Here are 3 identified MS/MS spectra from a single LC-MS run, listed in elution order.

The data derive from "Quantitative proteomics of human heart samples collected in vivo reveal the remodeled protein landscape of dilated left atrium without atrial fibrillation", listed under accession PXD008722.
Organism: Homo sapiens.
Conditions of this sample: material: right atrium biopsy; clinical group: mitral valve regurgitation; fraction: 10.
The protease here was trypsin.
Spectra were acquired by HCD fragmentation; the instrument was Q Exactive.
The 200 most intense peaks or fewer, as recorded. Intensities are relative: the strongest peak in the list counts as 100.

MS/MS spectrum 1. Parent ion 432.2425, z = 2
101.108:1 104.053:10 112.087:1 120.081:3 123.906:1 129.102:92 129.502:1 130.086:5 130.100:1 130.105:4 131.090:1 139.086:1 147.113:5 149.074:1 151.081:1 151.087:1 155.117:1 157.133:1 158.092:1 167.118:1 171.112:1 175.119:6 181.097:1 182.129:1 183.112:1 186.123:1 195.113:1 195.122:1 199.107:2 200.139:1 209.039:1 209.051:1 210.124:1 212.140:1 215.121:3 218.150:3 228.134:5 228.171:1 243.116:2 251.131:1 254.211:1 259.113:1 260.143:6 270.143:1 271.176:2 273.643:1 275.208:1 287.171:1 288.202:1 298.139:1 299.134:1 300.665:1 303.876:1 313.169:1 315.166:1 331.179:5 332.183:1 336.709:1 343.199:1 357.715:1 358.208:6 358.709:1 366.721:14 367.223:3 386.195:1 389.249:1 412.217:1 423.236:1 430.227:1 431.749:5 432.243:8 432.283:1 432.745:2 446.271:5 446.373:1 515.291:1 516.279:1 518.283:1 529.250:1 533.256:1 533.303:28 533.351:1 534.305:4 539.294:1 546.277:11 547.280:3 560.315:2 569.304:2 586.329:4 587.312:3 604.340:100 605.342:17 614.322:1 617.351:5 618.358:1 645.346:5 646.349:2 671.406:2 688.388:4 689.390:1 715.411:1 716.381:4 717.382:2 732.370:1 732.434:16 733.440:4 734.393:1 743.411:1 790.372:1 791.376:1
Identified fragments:
101.108,immonium K
104.053,immonium M
112.087,immonium R-NH3
158.092,y1-NH3
175.119,y1
200.139,internal-KA
243.116,b2-NH3
260.143,b2
271.176,y2-NH3
287.171,internal-KAS
288.202,y2
313.169,b3-H2O
331.179,b3
332.183,b3 isotope
357.715,y7-H2O^2+
358.208,y7-NH3^2+
358.709,y7-NH3^2+ isotope
366.721,y7^2+
367.223,y7^2+ isotope
389.249,y3
423.236,precursor-H2O^2+
432.243,precursor^2+
432.745,precursor^2+ isotope
446.271,y4
515.291,y5-H2O
516.279,y5-NH3
533.303,y5
534.305,y5 isotope
586.329,y6-H2O
587.312,y6-NH3
604.340,y6
605.342,y6 isotope
715.411,y7-NH3
732.434,y7
733.440,y7 isotope
Assignment: MKASGTLR
Reliability: very strong, 99%
Formula: C35H66N12O11S
Precursor mass error: +1.1 ppm
Cleavages seen: 7 of 7
Protein match: Large ribosomal subunit protein eL20 (RPL18A, Q02543)

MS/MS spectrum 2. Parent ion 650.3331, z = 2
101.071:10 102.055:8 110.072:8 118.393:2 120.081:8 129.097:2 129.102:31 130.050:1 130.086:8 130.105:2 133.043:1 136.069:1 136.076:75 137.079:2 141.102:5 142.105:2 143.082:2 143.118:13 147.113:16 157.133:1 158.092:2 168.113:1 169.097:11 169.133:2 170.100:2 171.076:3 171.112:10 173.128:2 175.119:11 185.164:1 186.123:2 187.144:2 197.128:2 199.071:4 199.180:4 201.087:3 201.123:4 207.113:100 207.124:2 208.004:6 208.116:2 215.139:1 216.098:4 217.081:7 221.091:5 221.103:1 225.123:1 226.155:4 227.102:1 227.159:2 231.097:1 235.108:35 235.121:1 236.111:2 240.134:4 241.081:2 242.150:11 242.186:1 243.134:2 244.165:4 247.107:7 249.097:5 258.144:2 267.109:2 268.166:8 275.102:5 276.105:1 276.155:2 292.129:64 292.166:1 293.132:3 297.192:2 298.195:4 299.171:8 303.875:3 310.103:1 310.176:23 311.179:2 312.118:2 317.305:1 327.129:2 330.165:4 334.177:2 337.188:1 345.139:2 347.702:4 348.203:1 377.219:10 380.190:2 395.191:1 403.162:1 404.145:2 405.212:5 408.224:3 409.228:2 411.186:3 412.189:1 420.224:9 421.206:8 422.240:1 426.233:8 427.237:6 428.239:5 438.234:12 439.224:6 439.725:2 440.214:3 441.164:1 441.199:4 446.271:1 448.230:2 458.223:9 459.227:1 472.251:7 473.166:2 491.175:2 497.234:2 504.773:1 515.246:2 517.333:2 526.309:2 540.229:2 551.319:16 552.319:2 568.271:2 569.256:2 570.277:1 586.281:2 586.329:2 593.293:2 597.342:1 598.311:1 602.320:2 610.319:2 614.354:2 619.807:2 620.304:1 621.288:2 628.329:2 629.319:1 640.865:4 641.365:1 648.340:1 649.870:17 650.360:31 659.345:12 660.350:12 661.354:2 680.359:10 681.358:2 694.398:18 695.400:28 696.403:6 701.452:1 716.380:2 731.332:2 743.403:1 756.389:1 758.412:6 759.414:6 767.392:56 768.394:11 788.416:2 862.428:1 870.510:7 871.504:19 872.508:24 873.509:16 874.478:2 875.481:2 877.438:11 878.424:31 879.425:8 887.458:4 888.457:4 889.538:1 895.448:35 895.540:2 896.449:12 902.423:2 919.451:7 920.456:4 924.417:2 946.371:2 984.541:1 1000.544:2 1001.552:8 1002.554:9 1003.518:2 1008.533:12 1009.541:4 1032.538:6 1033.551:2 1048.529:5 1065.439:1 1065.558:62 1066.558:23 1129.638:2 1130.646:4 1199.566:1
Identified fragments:
101.071,immonium Q
102.055,immonium E
129.102,y1-H2O
130.086,y1-NH3
130.105,y1-H2O isotope
136.076,immonium Y
137.079,immonium Y isotope
143.118,internal-GL-CO
147.113,y1
171.112,internal-GL
199.071,internal-SE-H2O
207.113,a2
208.116,a2 isotope
215.139,internal-EL-CO
216.098,internal-QS
217.081,internal-SE
221.091,internal-YG
225.123,internal-EL-H2O
235.108,b2
236.111,b2 isotope
242.150,internal-LQ
243.134,internal-EL
292.129,b3
292.166,y2-H2O
293.132,b3 isotope
299.171,internal-GLQ
310.176,y2
311.179,y2 isotope
327.129,internal-QSE-H2O
330.165,internal-SEL
334.177,internal-YGL
345.139,internal-QSE
377.219,a4
405.212,b4
420.224,y3-H2O
421.206,y3-NH3
438.234,y3
439.224,y7-H2O^2+
439.725,y7-H2O^2+ isotope
448.230,y7^2+
458.223,internal-LQSE
459.227,internal-LQSE isotope
504.773,y8^2+
551.319,y4
552.319,y4 isotope
680.359,y5
681.358,y5 isotope
731.332,b7-H2O
767.392,y6
768.394,y6 isotope
862.428,b8
877.438,y7-H2O
878.424,y7-NH3
879.425,y7-NH3 isotope
895.448,y7
896.449,y7 isotope
1008.533,y8
1009.541,y8 isotope
1048.529,y9-NH3
1065.558,y9
1066.558,y9 isotope
Assignment: AYGLQSELQYK
Reliability: very strong, 99%
Formula: C59H90N14O19
Precursor mass error: +0.8 ppm
Cleavages seen: 9 of 10
Protein match: Nebulin-related-anchoring protein (NRAP, Q86VF7)

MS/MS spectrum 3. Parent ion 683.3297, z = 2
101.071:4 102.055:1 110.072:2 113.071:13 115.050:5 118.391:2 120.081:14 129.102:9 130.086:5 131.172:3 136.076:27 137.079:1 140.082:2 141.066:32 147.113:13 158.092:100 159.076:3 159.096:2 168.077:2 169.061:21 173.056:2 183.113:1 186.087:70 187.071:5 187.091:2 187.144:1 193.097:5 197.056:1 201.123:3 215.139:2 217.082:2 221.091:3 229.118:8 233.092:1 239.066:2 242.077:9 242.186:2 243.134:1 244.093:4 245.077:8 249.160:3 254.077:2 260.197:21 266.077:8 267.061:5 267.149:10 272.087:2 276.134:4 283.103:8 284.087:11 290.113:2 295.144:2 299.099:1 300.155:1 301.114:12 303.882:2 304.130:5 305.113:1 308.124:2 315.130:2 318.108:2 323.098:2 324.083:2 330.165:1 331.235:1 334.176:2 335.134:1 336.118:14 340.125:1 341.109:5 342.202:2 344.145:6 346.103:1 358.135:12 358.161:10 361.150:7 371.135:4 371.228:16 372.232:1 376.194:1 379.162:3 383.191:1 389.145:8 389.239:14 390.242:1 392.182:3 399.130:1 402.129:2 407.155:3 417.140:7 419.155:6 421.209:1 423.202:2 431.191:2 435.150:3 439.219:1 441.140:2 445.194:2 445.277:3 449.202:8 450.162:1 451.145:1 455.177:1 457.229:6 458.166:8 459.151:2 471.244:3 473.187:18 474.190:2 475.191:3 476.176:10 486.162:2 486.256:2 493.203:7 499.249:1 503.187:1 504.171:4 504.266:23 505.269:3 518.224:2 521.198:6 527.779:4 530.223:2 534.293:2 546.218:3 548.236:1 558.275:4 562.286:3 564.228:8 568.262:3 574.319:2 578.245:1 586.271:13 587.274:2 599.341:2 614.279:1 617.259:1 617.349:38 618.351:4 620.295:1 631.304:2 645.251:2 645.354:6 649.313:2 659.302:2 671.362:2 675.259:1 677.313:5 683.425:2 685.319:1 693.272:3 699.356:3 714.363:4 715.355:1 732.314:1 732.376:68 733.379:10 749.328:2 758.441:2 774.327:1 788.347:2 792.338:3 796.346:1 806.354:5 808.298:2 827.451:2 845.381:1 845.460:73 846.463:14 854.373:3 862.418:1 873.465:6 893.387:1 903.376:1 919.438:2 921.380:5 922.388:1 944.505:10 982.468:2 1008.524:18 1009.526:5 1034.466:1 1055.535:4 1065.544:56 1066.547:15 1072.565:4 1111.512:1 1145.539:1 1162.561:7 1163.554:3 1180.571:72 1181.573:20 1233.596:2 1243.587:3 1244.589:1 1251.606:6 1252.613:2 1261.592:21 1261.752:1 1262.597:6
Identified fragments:
102.055,immonium E
129.102,y1-H2O
130.086,y1-NH3
136.076,immonium Y
137.079,immonium Y isotope
147.113,y1
158.092,a2
159.076,internal-AD-CO
159.096,a2 isotope
168.077,b2-H2O
169.061,b2-NH3
173.056,internal-DG
186.087,b2
187.071,internal-AD
187.091,b2 isotope
193.097,internal-GY-CO
215.139,internal-EL-CO
217.082,internal-DE-CO
221.091,internal-GY
229.118,internal-ID
242.186,y2-H2O
243.134,internal-EL
244.093,internal-ADG
245.077,internal-DE
260.197,y2
283.103,b3-H2O
284.087,b3-NH3
301.114,b3
334.176,internal-GYI
336.118,internal-DGY
340.125,b4-H2O
341.109,b4-NH3
342.202,internal-IDL
344.145,internal-DLD
358.135,b4
358.161,internal-LDE
371.228,y3-H2O
372.232,y3-H2O isotope
389.239,y3
390.242,y3 isotope
392.182,internal-YID
407.155,internal-ADGY
449.202,internal-DGYI
457.229,internal-IDLD
471.244,internal-LDEL
473.187,internal-DLDE
474.190,internal-DLDE isotope
486.256,y4-H2O
493.203,a5
503.187,b5-H2O
504.171,b5-NH3
504.266,y4
505.269,y4 isotope
521.198,b5
599.341,y5-H2O
617.259,b6-NH3
617.349,y5
618.351,y5 isotope
714.363,y6-H2O
715.355,y6-NH3
732.376,y6
733.379,y6 isotope
827.451,y7-H2O
845.460,y7
846.463,y7 isotope
1008.524,y8
1009.526,y8 isotope
1065.544,y9
1066.547,y9 isotope
1162.561,y10-H2O
1180.571,y10
1181.573,y10 isotope
1233.596,y11-H2O
1251.606,y11
1252.613,y11 isotope
Assignment: NADGYIDLDELK
Reliability: very strong, 99%
Formula: C59H92N14O23
Precursor mass error: -0.8 ppm
Cleavages seen: 11 of 11
Protein match: Troponin C, slow skeletal and cardiac muscles (TNNC1, P63316)
Probable co-eluting peptide: VTLTDVSQTSASLMWEKPEHDGGSR (4+), giving b2 201.123, y4 376.194, y8 854.373, y9 982.468, y10 1111.512